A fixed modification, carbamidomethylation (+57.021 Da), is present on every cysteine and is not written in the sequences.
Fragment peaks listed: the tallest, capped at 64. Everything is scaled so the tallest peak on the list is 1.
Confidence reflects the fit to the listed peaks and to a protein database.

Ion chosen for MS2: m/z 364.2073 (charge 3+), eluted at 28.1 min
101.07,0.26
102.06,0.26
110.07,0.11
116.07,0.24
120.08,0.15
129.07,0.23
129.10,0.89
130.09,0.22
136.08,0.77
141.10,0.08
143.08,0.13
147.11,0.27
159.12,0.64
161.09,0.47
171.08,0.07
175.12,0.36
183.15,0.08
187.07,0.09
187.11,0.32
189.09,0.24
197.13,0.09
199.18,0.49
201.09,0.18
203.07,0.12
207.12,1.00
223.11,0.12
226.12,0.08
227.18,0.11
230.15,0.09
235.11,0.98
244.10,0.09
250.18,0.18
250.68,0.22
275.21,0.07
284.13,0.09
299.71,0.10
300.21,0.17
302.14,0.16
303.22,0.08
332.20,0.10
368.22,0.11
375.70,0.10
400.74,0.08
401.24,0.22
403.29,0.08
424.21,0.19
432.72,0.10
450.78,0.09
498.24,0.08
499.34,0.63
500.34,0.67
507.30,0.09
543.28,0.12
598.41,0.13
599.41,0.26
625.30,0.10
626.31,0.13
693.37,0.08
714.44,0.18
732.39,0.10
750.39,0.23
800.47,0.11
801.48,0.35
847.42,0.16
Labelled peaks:
E immonium	102.06
y1-H2O	129.10
y1-NH3	130.09
y1	147.11
a2	199.18
b2	227.18
y2	275.21
y7^2	375.70
y8-NH3^2	424.21
y8^2	432.72
y4	507.30
y6	693.37
y7	750.39
Best candidate: LLNGGEMTKK
How sure: 90%
Mods: none; Molecular formula: C46H83N13O15S; Theoretical neutral mass: 1089.5852 Da; Precursor error: +13.6 ppm; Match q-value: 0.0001; Organism: Brochothrix thermosphacta

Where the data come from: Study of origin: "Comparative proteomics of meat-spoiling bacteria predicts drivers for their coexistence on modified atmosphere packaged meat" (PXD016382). Conditions of this sample: material: bacterial cells; medium: meat simulation medium; time: exponential growth phase. Enzyme: trypsin. Note that the data were acquired on Q Exactive HF-X with HCD fragmentation.